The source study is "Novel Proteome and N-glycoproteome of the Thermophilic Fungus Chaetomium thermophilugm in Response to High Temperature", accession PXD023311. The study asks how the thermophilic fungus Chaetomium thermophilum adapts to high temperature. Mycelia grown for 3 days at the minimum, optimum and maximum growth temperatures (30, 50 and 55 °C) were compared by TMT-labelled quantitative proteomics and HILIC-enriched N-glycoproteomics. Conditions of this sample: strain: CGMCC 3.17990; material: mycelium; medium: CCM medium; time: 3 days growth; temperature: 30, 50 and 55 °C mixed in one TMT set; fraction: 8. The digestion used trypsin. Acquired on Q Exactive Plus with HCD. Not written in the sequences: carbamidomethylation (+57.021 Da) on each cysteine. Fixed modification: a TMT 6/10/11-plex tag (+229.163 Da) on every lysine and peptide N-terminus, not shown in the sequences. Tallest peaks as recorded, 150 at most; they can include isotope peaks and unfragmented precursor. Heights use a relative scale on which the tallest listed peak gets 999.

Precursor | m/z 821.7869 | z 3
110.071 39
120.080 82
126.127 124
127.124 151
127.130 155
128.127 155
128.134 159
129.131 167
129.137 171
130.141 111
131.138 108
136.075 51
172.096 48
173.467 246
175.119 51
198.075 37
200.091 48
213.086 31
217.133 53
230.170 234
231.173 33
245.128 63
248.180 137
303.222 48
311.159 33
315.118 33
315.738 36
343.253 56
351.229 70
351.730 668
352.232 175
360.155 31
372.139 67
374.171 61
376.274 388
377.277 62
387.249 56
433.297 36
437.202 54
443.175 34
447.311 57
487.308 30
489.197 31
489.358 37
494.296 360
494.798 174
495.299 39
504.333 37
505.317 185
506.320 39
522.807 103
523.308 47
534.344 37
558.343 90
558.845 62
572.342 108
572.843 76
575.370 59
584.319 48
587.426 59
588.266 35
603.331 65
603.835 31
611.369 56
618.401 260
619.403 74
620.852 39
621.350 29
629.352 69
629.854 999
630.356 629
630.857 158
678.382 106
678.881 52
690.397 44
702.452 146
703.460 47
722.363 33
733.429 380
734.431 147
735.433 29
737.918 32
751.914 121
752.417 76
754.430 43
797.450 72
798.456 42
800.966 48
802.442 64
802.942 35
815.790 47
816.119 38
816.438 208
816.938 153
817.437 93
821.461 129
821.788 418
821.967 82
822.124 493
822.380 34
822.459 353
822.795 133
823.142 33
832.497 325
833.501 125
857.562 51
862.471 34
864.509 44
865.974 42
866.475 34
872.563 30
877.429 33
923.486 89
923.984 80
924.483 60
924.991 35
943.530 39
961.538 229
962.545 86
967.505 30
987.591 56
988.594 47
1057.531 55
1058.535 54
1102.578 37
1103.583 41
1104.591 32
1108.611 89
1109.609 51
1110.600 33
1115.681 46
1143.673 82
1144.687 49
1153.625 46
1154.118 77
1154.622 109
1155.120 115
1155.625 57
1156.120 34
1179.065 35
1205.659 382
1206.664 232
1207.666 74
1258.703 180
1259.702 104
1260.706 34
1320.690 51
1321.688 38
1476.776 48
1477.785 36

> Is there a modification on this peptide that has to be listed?
Yes, it bears deamidation on N2.

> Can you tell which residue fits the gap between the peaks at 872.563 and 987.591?
The gap comes to 115.028. The residue that fits is aspartate (D), residue mass 115.027.

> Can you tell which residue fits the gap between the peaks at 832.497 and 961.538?
The gap comes to 129.041. The residue that fits is glutamate (E), residue mass 129.043.

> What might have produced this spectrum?
KN[Deamidated]AVDGVDPFEVDLEK - 99%

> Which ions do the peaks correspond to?
* 120.080 = imm. F
* 126.127 = reporter ion
* 127.124 = reporter ion
* 127.130 = reporter ion
* 128.127 = reporter ion
* 128.134 = reporter ion
* 129.131 = reporter ion
* 129.137 = reporter ion
* 130.141 = reporter ion
* 131.138 = reporter ion
* 213.086 = internal DP
* 217.133 = internal PF-CO
* 230.170 = whole tag
* 231.173 = whole tag isotope
* 245.128 = internal PF
* 351.730 = b2 2+
* 352.232 = b2 2+ isotope
* 360.155 = internal DPF
* 374.171 = internal PFE
* 376.274 = y1
* 377.277 = y1 isotope
* 387.249 = b3 2+
* 487.308 = y2-H2O
* 489.197 = internal DPFE
* 494.296 = b5 2+
* 494.798 = b5 2+ isotope
* 495.299 = b5 2+ 2nd isotope
* 505.317 = y2
* 506.320 = y2 isotope
* 522.807 = b6 2+
* 523.308 = b6 2+ isotope
* 572.342 = b7 2+
* 572.843 = b7 2+ isotope
* 587.426 = b1
* 588.266 = internal PFEVD
* 603.331 = y8 2+
* 603.835 = y8 2+ isotope
* 618.401 = y3
* 619.403 = y3 isotope
* 620.852 = b8-H2O 2+
* 621.350 = b8-H2O 2+ isotope
* 629.854 = b8 2+
* 630.356 = b8 2+ isotope
* 630.857 = b8 2+ 2nd isotope
* 678.382 = b9 2+
* 678.881 = b9 2+ isotope
* 702.452 = b2
* 703.460 = b2 isotope
* 733.429 = y4
* 734.431 = y4 isotope
* 735.433 = y4 2nd isotope
* 751.914 = b10 2+
* 752.417 = b10 2+ isotope
* 815.790 = p-H2O 3+
* 816.119 = p-H2O 3+ isotope
* 816.438 = b11 2+
* 816.938 = b11 2+ isotope
* 817.437 = b11 2+ 2nd isotope
* 821.788 = p 3+
* 822.124 = p 3+ isotope
* 822.459 = p 3+ 2nd isotope
* 822.795 = p 3+ 3rd isotope
* 832.497 = y5
* 833.501 = y5 isotope
* 865.974 = b12 2+
* 866.475 = b12 2+ isotope
* 872.563 = b4
* 923.486 = b13 2+
* 923.984 = b13 2+ isotope
* 924.483 = b13 2+ 2nd isotope
* 924.991 = b13 2+ 3rd isotope
* 943.530 = y6-H2O
* 961.538 = y6
* 962.545 = y6 isotope
* 987.591 = b5
* 988.594 = b5 isotope
* 1108.611 = y7
* 1109.609 = y7 isotope
* 1115.681 = a7
* 1143.673 = b7
* 1205.659 = y8
* 1206.664 = y8 isotope
* 1207.666 = y8 2nd isotope
* 1258.703 = b8
* 1259.702 = b8 isotope
* 1260.706 = b8 2nd isotope
* 1320.690 = y9
* 1321.688 = y9 isotope
* 1476.776 = y11
* 1477.785 = y11 isotope

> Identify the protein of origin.
Coatomer subunit beta (CTHT_0034860, G0S6G7, Chaetomium thermophilum), residues 692 to 707.

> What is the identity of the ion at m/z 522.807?
That's b6 2+ at m/z 522.807, in other words the first 6 residues (KNAVDG), charge 2+.